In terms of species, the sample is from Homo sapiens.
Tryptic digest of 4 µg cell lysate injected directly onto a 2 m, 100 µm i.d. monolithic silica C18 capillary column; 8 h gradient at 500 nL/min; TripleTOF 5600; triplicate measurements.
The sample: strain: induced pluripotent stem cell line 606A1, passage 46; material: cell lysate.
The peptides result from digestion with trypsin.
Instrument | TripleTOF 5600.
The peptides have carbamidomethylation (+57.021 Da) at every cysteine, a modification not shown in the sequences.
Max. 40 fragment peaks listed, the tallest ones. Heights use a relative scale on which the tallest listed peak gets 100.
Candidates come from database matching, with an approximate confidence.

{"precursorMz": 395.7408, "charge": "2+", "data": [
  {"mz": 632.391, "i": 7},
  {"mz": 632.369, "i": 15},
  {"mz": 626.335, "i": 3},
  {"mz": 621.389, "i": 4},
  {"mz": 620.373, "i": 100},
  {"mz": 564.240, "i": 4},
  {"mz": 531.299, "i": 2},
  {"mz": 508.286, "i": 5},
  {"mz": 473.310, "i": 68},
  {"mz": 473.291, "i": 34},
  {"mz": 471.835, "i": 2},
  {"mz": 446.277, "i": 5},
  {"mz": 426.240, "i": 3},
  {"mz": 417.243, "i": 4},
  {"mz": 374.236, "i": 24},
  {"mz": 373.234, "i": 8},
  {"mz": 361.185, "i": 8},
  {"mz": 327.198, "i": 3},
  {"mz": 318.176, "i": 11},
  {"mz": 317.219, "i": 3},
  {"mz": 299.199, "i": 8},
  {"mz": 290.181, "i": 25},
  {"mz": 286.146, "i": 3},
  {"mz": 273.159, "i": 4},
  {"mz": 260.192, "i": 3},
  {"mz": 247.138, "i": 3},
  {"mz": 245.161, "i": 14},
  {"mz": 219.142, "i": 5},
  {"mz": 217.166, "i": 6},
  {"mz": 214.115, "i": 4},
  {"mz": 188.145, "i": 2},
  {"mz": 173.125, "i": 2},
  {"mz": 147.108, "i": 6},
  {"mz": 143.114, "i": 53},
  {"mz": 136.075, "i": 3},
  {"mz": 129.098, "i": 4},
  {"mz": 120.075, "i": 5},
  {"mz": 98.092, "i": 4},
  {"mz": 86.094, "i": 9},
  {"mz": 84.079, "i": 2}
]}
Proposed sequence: AFVVNIK (0.75)
Fragment ions:
| m/z | ion |
|---|---|
| 84.079 | K-17 immonium |
| 86.094 | L/I immonium |
| 260.192 | y2 |
| 290.181 | a3 |
| 318.176 | b3 |
| 327.198 | int. VNI |
| 374.236 | y3 |
| 417.243 | b4 |
| 473.310 | y4 |
| 531.299 | b5 |